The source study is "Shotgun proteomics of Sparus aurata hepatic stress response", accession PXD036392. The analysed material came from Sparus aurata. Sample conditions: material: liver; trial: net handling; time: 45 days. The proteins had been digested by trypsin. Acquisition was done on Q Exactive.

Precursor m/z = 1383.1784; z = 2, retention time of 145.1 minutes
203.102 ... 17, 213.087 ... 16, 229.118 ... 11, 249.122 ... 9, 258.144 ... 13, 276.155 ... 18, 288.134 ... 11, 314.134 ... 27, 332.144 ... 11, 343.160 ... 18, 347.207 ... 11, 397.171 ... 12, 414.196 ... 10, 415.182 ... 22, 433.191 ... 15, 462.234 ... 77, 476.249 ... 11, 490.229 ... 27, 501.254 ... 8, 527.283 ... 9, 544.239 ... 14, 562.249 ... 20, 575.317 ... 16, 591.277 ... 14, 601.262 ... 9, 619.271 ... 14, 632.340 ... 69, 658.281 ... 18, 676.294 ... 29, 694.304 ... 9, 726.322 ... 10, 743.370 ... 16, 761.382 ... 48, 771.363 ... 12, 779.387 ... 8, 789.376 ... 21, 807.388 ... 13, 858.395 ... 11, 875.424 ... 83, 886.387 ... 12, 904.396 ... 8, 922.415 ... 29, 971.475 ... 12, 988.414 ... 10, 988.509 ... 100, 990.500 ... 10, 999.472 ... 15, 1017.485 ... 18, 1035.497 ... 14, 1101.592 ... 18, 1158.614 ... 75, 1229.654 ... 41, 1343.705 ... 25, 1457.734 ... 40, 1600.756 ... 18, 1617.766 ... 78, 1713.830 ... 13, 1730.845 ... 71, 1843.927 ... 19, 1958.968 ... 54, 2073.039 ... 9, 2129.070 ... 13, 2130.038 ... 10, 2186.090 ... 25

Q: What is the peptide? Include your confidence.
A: TTETFGGIDILC(cam)NNAGILNEGLWEK
Conf.: very strong, 99%
Competing matches: none close

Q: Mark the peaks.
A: b2 at 203.10; int. ID at 229.12; int. TF at 249.12; y2-H2O at 258.14; y2 at 276.16; b3-H2O at 314.13; b3 at 332.14; int. GGID at 343.16; int. LNEG at 414.20; b4-H2O at 415.18; b4 at 433.19; y3 at 462.23; b5-H2O at 562.25; y4 at 575.32; b6-H2O at 619.27; y5 at 632.34; b7-H2O at 676.29; b7 at 694.30; y6-H2O at 743.37; y6 at 761.38; a8 at 779.39; b8-H2O at 789.38; b8 at 807.39; y7-NH3 at 858.40; y7 at 875.42; b9-H2O at 904.40; b9 at 922.42; y8-NH3 at 971.48; y8 at 988.51; b10-H2O at 1017.49; b10 at 1035.50; y9 at 1101.59; y10 at 1158.61; y11 at 1229.65; y12 at 1343.71; y13 at 1457.73; y14 at 1617.77; y15-NH3 at 1713.83; y15 at 1730.85; y16 at 1843.93; y17 at 1958.97; y19 at 2129.07; y20 at 2186.09

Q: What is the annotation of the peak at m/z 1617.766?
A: m/z 1617.766 is identified as y14, representing the last 14 residues (CNNAGILNEGLWEK), charge 1+.

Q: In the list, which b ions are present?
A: b2, b3, b4, b7, b8, b9 and b10.

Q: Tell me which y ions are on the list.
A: y2, y3, y4, y5, y6, y7, y8, y9, y10, y11, y12, y13, y14, y15, y16, y17, y19 and y20.

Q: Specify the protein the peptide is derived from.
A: 15-hydroxyprostaglandin dehydrogenase [NAD(+)] (zgc:56585, A0A671YDM0), residues 139 to 163.